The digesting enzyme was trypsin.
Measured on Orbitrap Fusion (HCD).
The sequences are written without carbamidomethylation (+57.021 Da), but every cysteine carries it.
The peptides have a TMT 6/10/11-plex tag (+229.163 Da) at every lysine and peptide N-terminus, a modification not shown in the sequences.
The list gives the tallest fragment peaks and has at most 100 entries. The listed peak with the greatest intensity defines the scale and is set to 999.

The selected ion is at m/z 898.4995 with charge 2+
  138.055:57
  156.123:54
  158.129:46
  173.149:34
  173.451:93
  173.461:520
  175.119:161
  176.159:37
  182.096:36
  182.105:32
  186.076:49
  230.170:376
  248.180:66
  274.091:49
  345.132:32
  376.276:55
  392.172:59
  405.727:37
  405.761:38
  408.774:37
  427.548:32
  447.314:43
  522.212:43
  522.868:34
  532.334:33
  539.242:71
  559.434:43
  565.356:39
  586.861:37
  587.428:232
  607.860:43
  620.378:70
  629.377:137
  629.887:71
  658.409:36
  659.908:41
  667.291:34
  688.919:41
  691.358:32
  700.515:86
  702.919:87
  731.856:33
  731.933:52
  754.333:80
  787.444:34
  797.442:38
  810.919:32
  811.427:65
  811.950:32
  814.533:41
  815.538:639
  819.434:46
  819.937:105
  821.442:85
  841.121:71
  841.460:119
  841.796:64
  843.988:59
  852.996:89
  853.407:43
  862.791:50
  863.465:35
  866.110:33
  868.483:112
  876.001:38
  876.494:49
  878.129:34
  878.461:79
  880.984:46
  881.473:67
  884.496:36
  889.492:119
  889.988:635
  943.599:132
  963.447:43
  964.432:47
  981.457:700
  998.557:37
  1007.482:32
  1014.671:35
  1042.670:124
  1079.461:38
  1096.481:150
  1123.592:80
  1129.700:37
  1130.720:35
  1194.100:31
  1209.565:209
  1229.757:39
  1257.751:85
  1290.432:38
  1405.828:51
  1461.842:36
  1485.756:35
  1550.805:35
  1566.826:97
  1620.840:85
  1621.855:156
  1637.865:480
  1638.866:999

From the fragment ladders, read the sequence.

For precursor m/z 898.4995 and charge 2+: neutral mass 1794.984 Da.

In the y series, reading runs from the C-terminus and begins at water plus a proton (19.018):
y1 175.119: +156.101 = R
y3 392.172: +217.053 = perhaps C(+57.02) + G (order unknown)
y4 539.242: +147.070 = F
y5 667.291: +128.049 = Q
y6 754.333: +87.042 = S
y7 853.407: +99.074 = V
y8 981.457: +128.050 = Q
y9 1096.481: +115.024 = D
y10 1209.565: +113.084 = L/I
End of the y ladder to MH+: 586.43 = K(+229.16) with the terminal +229.16

The b ladder begins at 1.007 (a proton) and is read from the N-terminus:
b1 587.428: +586.421 = K(+229.16) with the terminal +229.16
b2 700.515: +113.087 = L/I
b3 815.538: +115.023 = D
b4 943.599: +128.061 = Q
b5 1042.670: +99.071 = V
b6 1129.700: +87.030 = S
b7 1257.751: +128.051 = Q
b9 1461.842: +204.091 = perhaps F + G (order unknown)
b10 1621.855: +160.013 = C(+57.02)
Gap between the last b ion and the whole peptide (MH+, less water): 156.13 = R

The complement of y 392.172 lies 57.02 from b 1461.842: G

Matched to KLDQVSQFGCR, 1794.982 Da calc. The mass differences alone cannot distinguish L from I.

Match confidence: 99%
Assignments:
| m/z | ion |
|---|---|
| 175.119 | y1 |
| 392.172 | y3 |
| 539.242 | y4 |
| 667.291 | y5 |
| 754.333 | y6 |
| 853.407 | y7 |
| 981.457 | y8 |
| 1096.481 | y9 |
| 1209.565 | y10 |
| 587.428 | b1 |
| 700.515 | b2 |
| 815.538 | b3 |
| 943.599 | b4 |
| 1042.670 | b5 |
| 1129.700 | b6 |
| 565.356 | b6^2+ |
| 1257.751 | b7 |
| 629.377 | b7^2+ |
| 702.919 | b8^2+ |
| 1461.842 | b9 |
| 1621.855 | b10 |
| 811.427 | b10^2+ |
| 522.212 | y4-NH3 |
| 963.447 | y8-H2O |
| 964.432 | y8-NH3 |
| 1079.461 | y9-NH3 |
| 620.378 | b7-H2O^2+ |
| 559.434 | a1 |
| 1014.671 | a5 |
| 1229.757 | a7 |
| 889.492 | prec-H2O^2+ |
| 889.988 | prec-NH3^2+ |
| 230.170 | intact tag |